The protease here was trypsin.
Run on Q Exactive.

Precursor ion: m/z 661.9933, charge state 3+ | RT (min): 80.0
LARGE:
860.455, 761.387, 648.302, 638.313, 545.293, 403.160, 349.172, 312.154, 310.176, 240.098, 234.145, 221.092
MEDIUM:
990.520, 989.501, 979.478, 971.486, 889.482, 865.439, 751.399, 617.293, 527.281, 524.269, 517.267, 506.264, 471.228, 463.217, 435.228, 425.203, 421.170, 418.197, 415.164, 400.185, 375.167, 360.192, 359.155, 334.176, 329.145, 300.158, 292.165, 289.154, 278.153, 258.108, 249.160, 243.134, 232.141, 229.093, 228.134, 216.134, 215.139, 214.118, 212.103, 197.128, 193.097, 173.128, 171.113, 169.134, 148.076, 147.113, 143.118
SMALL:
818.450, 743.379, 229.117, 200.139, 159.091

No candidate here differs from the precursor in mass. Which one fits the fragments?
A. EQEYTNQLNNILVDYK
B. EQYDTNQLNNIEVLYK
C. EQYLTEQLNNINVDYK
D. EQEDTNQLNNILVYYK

Result: C, EQYLTEQLNNINVDYK. Ion types: b and y; matched: 5 for A, 4 for B, 10 for C and 3 for D.

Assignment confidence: very strong
Fragment annotation: {"y1": 147.113, "y2": 310.176, "y3": 425.203, "y4": 524.269, "y5": 638.313, "y6": 751.399, "y7": 865.439, "y8": 979.478, "b2": 258.108, "b3": 421.170, "y2-H2O": 292.165, "y4-H2O": 506.264, "b2-H2O": 240.098, "b3-H2O": 403.160, "b5-H2O": 617.293, "internal NVD": 329.145, "internal TEQ": 359.155}
Looks chimeric with: YGLEVLCPVDSK/2 at m/z 661.84, with b2 221.092, y2 234.145, b3 334.176, y3 349.172, b4 463.217, y5 545.293, y6 648.302, y7 761.387, y8 860.455, y9 989.501